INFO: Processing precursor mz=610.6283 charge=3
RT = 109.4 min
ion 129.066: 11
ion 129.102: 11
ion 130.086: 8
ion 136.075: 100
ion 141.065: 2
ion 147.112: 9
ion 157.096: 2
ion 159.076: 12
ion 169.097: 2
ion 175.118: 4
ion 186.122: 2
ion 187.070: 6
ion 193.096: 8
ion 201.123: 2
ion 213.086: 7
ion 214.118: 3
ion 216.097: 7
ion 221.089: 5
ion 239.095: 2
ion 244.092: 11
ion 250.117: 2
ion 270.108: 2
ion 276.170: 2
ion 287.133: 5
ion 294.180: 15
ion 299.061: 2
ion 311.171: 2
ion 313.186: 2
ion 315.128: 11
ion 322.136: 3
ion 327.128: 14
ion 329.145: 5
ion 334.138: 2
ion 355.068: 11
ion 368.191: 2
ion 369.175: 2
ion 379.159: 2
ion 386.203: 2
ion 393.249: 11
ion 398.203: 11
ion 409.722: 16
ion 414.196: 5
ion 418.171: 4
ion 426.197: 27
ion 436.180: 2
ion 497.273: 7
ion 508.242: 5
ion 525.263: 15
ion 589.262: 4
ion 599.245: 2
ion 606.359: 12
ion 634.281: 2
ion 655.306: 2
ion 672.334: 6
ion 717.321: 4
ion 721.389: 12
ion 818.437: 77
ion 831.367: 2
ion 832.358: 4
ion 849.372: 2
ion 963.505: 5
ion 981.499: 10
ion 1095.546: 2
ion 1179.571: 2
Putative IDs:
* GAN[+0.9840]AVGYTNYPDNVVFK | confident, 98%
Monoisotopic mass: 1828.8632 Da
Error: -0.1 ppm
Bonds covered: 13 of 16
Measured neutral mass: 1828.863 Da
Stretches of unproven order: G1-A2, G6-Y7, N13-V14
Assigned peaks:
- 136.075: immonium Y
- 818.437: y7
- 426.197: int. PDNV
- 409.722: y7^2
- 525.263: int. PDNVV
- 294.180: y2
- 327.128: int. PDN
- 606.359: y5
- 721.389: y6
- 159.076: int. AN[+0.9840]-CO
- 129.102: y1-H2O
- 244.092: b3
- 393.249: y3
- 315.128: b4
- 129.066: b2
- 981.499: y8
- 147.112: y1
- 130.086: y1-NH3
- 193.096: int. GY-CO
- 213.086: int. PD
- 216.097: a3
- 187.070: int. AN[+0.9840]
- 672.334: int. PDNVVF
- 414.196: b5
- 329.145: int. DNV
- 221.089: int. GY
- 287.133: a4
- 717.321: b8-H2O
- 322.136: int. GYT
- 214.118: int. NV
- 157.096: int. VG
- 634.281: b7
- 831.367: b9-H2O
- 313.186: int. NVV
- 1179.571: y10-NH3
- 379.159: int. YTN
- 386.203: a5
- 276.170: y2-H2O
- 186.122: int. NV-CO
- 1095.546: y9
- 436.180: int. GYTN
- 849.372: b9

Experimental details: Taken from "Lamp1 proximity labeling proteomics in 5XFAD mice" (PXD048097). The analysed material came from Mus musculus. Digested with trypsin. For these measurements the instrument was Q Exactive and fragmentation was done by HCD.